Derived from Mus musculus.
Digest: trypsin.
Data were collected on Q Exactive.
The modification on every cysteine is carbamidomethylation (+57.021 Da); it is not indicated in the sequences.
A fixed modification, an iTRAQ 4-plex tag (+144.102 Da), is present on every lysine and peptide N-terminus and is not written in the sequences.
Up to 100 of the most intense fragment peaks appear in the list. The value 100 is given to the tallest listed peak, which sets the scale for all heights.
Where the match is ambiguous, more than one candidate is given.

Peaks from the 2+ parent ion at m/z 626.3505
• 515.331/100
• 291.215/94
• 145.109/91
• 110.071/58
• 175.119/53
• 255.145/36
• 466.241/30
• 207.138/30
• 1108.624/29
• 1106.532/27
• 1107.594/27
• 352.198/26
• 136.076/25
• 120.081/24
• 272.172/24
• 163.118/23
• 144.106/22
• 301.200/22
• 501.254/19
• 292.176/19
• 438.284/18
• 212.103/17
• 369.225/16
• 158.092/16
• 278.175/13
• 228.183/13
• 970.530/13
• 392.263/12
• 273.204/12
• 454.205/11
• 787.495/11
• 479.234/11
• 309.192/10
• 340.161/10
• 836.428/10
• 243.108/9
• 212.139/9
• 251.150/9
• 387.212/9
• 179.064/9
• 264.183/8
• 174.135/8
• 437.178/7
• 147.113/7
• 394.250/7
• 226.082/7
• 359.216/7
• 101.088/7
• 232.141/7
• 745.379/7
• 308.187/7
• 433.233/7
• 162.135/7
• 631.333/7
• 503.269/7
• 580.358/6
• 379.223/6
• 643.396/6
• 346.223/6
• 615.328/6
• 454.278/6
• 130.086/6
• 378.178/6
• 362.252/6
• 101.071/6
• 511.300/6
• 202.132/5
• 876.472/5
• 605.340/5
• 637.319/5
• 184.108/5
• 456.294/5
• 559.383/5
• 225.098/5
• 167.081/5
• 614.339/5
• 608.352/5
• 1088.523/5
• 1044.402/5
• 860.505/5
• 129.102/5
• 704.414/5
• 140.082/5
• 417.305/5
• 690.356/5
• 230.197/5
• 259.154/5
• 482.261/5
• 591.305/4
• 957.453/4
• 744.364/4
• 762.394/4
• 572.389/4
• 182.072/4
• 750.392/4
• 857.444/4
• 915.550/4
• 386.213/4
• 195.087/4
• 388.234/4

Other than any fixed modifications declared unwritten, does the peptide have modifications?
No, nothing to report.

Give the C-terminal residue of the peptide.
R, arginine.

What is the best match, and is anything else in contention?
HLLEQTNPR
Confidence in the match: high

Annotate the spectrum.
- 101.071: imm(Q)
- 110.071: imm(H)
- 145.109: whole tag
- 158.092: y1-NH3
- 175.119: y1
- 255.145: y2-NH3
- 272.172: y2
- 386.213: y3
- 482.261: b7-NH3++
- 615.328: y5
- 744.364: y6
- 857.444: y7
- 970.530: y8

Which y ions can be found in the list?
y1, y2, y3, y5, y6, y7 and y8.

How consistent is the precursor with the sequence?
Taking 626.3499 as the calculated m/z, the error equals +0.9 ppm.

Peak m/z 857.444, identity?
m/z 857.444 is identified as y7, representing the last 7 residues (LEQTNPR), charge 1+.